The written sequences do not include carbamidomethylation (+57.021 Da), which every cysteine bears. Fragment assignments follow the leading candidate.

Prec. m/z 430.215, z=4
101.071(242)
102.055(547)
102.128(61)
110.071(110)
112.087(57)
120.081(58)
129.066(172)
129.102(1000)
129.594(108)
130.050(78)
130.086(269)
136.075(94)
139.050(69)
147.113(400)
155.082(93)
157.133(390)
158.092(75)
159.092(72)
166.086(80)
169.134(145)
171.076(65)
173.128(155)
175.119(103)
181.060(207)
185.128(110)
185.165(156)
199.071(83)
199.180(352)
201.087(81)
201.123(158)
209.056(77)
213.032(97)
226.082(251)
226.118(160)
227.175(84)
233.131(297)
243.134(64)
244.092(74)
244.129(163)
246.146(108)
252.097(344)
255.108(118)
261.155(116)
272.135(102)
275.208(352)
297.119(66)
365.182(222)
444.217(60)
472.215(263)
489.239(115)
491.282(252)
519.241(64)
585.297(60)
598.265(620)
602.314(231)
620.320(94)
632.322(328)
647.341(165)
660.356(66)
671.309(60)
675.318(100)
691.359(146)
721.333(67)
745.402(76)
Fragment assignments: [(147.113, "y1 +K"), (275.208, "y2 +K"), (491.282, "y4 +TD"), (246.146, "y4²⁺"), (620.320, "y5 +E"), (691.359, "y6 +A"), (244.092, "b2 +EN"), (129.102, "y1-H2O"), (130.086, "y1-NH3"), (129.594, "y2-NH3²⁺"), (602.314, "y5-H2O"), (226.082, "b2-H2O"), (297.119, "b3-H2O"), (102.055, "a1"), (472.215, "int. DRAE"), (101.071, "Q immonium"), (112.087, "R-NH3 immonium")]
Putative IDs:
- ENALDRAEQAETDKK	highly likely, 90%
Calculated monoisotopic mass: 1716.8279 Da
Bonds covered: 6 of 14
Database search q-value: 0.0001
Source protein: Tropomyosin alpha-1 chain (tpma, P13104)

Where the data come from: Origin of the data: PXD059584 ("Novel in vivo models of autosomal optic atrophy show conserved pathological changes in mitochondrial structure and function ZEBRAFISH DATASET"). The sample derives from Danio rerio. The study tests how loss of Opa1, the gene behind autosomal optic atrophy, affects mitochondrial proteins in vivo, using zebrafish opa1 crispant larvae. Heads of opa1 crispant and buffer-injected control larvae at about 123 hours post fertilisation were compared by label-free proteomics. Recorded for this sample: material: larval heads. Digestion protease: trypsin. Instrument: Q Exactive. The software merged each recognised isotope cluster into one peak at charge 1.